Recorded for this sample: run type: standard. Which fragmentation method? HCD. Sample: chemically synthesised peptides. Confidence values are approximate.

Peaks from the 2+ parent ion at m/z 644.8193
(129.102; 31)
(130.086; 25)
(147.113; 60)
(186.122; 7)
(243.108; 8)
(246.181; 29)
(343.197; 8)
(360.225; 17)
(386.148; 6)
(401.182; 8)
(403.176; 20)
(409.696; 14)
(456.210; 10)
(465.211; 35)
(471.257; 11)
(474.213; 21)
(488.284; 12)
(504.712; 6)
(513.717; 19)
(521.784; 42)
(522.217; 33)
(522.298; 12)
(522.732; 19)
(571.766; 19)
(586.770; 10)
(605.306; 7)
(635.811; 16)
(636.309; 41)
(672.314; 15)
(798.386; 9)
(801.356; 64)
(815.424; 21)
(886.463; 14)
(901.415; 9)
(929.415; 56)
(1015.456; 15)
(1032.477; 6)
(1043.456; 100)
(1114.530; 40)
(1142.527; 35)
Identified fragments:
| m/z | ion |
|---|---|
| 147.113 | y(1) +K |
| 246.181 | y(2) +V |
| 360.225 | y(3) +N |
| 488.284 | y(4) +Q |
| 815.424 | y(7) +PTE |
| 886.463 | y(8) +A |
| 521.784 | y(9)++ +R |
| 403.176 | b(3) +MDR |
| 474.213 | b(4) +A |
| 672.314 | b(6) +PT |
| 801.356 | b(7) +E |
| 401.182 | b(7)++ |
| 929.415 | b(8) +Q |
| 465.211 | b(8)++ |
| 1043.456 | b(9) +N |
| 1142.527 | b(10) +V |
| 571.766 | b(10)++ |
| 129.102 | y(1)-H2O |
| 130.086 | y(1)-NH3 |
| 343.197 | y(3)-NH3 |
| 471.257 | y(4)-NH3 |
| 386.148 | b(3)-NH3 |
| 513.717 | b(9)-NH3++ |
| 901.415 | a(8) |
| 1015.456 | a(9) |
| 1114.530 | a(10) |
| 635.811 | p-H2O++ |
| 636.309 | p-NH3++ |
| 243.108 | int. QN |
| 456.210 | int. PTEQ |
Likeliest peptide: MDRAPTEQNVK
Assignment confidence: high, 99%
Competing matches: -
Modified residues: none
Theoretical neutral mass: 1287.6241 Da
Mass error: -0.1 ppm
Matched intensity: 87%
Bonds covered: 8 of 10
Order not fixed by the main ion series: M1-D2, P5-T6